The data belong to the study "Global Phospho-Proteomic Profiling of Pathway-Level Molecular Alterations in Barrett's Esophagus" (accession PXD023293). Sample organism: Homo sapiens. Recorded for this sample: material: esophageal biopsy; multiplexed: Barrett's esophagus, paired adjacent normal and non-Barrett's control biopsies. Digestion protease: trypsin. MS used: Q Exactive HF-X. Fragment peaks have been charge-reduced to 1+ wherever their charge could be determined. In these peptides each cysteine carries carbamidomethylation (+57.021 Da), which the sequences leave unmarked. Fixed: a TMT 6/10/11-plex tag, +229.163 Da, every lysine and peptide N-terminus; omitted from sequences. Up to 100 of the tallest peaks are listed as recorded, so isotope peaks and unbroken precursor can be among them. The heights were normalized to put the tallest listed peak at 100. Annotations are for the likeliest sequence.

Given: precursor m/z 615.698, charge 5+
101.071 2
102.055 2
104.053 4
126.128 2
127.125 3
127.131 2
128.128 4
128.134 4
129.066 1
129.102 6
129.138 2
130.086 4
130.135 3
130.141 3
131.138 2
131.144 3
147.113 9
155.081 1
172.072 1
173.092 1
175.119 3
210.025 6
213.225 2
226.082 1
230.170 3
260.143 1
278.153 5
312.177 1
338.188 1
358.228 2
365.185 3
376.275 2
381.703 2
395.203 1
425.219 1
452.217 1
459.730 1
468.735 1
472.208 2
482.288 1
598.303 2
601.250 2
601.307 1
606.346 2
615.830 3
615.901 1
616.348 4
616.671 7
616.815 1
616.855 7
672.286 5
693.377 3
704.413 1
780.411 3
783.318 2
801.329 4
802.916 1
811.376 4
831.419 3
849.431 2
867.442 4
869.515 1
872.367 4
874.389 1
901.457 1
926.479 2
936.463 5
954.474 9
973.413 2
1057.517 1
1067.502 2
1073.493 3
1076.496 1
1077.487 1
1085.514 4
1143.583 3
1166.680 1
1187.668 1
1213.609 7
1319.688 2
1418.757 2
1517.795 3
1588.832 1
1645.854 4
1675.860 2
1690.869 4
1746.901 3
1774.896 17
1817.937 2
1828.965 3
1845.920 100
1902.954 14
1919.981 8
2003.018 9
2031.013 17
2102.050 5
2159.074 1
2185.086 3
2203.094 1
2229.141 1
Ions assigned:
ion	m/z
y1+ +R	175.119
y2+ +H	312.177
y3+ +C	472.208
y4+ +E	601.250
y5+ +A	672.286
y6+ +E	801.329
y7+ +A	872.367
y8+ +T	973.413
b6+	831.419
b10+	1517.795
b11+ +A	1588.832
b12+ +G	1645.854
b13+ +E	1774.896
b14+ +A	1845.920
b15+ +G	1902.954
b16+ +Q	2031.013
b17+ +A	2102.050
b18+ +T	2203.094
y6-H2O+	783.318
b18-H2O+	2185.086
a13+	1746.901
a14+	1817.937
a16+	2003.018
internal-AG	129.066
internal-AT-H2O	155.081
internal-AT	173.092
imm(Q)	101.071
imm(E)	102.055
whole tag	230.170
tag reporter	126.128
tag reporter	127.125
tag reporter	127.131
tag reporter	128.128
tag reporter	128.134
tag reporter	129.138
tag reporter	130.135
tag reporter	130.141
tag reporter	131.138
tag reporter	131.144
First choice: DAGSRDEKAEAGEAGQATAEAECHR (high, 99%)
Elemental formula: C117[13C]8H202N38[15N]2O48S
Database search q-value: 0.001
Species: Homo sapiens
Order not fixed by the main ion series: D1-D6, E7-E10